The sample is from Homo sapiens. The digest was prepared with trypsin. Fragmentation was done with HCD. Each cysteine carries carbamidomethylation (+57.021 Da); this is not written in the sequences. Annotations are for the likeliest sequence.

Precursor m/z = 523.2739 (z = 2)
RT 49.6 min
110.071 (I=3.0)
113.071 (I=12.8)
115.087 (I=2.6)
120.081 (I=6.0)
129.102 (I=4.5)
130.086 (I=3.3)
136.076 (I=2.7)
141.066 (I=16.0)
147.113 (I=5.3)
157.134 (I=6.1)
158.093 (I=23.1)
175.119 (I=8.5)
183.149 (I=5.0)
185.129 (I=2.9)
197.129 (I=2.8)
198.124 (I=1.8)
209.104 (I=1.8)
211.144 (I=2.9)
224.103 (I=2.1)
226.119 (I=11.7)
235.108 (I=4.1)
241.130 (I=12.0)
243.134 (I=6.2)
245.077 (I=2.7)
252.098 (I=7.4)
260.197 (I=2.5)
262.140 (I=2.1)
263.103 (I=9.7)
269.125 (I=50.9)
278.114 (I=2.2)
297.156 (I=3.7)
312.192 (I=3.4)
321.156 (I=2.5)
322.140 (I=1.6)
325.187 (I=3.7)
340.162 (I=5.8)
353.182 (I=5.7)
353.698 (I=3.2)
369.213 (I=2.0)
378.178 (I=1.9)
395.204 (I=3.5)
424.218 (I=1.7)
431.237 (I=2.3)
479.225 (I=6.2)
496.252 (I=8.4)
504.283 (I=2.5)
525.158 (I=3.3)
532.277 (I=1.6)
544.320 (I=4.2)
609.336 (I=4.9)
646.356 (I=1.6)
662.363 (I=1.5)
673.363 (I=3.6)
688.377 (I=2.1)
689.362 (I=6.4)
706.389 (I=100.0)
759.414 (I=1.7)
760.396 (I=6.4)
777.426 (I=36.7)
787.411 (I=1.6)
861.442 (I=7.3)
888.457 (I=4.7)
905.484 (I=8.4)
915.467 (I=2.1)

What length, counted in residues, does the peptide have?
The peptide is 9 residues long.

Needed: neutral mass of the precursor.
(m/z − 1.00728) × 2 = 1044.533 Da.

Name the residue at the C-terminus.
R, arginine.

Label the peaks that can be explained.
a1 (113.071); imm. Y (136.076); b1 (141.066); y1-NH3 (158.093); y1 (175.119); internal PI-CO (183.149); internal PI (211.144); a2 (241.130); b2-NH3 (252.098); b2 (269.125); internal QAP (297.156); internal PIT (312.192); y2-NH3 (321.156); internal TGY (322.140); b3 (340.162); y6^2+ (353.698); internal PITG (369.213); y3-NH3 (378.178); y3 (395.204); y4-NH3 (479.225); y4 (496.252); internal PITGY (532.277); y5 (609.336); y6-H2O (688.377); y6-NH3 (689.362); y6 (706.389); y7-H2O (759.414); y7-NH3 (760.396); y7 (777.426); y8-NH3 (888.457); y8 (905.484)

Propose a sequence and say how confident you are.
1. (+43.01)-PQAPITGYR (firm)

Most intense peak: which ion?
The peak at m/z 706.389 is the ion y6, which here means the last 6 residues (PITGYR), charge 1+.

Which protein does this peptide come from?
Fibronectin (FN1, P02751), residues 834 to 842.

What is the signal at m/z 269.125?
m/z: 269.125 | Ion: b2 | Description: the first 2 residues (PQ), charge 1+

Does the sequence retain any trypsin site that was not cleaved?
No missed sites.